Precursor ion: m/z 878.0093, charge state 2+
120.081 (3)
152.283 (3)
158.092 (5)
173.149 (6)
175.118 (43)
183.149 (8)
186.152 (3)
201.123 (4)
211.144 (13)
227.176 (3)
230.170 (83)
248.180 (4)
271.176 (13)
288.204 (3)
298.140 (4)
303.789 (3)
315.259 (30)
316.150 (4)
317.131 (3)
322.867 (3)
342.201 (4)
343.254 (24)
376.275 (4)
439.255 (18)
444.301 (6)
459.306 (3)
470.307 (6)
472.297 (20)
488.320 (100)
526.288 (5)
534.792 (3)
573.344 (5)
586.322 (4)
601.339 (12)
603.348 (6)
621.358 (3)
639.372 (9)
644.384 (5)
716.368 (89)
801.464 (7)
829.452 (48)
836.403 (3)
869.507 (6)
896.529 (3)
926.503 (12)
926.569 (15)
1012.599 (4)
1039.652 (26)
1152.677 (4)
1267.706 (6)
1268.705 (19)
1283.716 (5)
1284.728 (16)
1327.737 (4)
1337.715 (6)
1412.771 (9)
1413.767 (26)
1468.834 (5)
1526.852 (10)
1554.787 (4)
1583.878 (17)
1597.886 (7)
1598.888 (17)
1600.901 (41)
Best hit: (+229.16)-IEEDLPLIDSLIR
Confidence: 99%
Elemental formula: C76[13C]4H136N17[15N]O25
Theoretical neutral mass: 1754.0029 Da
Explained intensity: 73%
Backbone bonds with an ion: 10 of 12
Residues the ladder does not order: S10-L11
Labelled peaks:
ion	m/z
y1	175.118
y2	288.204
y4	488.320
y5	603.348
y8	926.569
y9	1039.652
y11	1283.716
y12	1412.771
b1	343.254
b2	472.297
b3	601.339
b4	716.368
b5	829.452
b6	926.503
b8	1152.677
b9	1267.706
y1-NH3	158.092
y2-NH3	271.176
y4-H2O	470.307
y5-NH3	586.322
a1	315.259
a2	444.301
a3	573.344
p-NH3²⁺	869.507
internal LP-CO	183.149
internal SL	201.123
internal LP	211.144
internal LI	227.176
internal IDS-H2O	298.140
internal IDS	316.150
internal LID	342.201
internal DLPL	439.255
internal PLIDS	526.288
internal PLIDSL	639.372
intact tag	230.170

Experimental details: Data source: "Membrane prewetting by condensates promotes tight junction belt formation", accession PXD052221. This sample is of Canis lupus familiaris origin. Conditions of this sample: strain: MDCK-II. The protease here was trypsin. The experiment used Orbitrap Fusion Lumos as its mass spectrometer.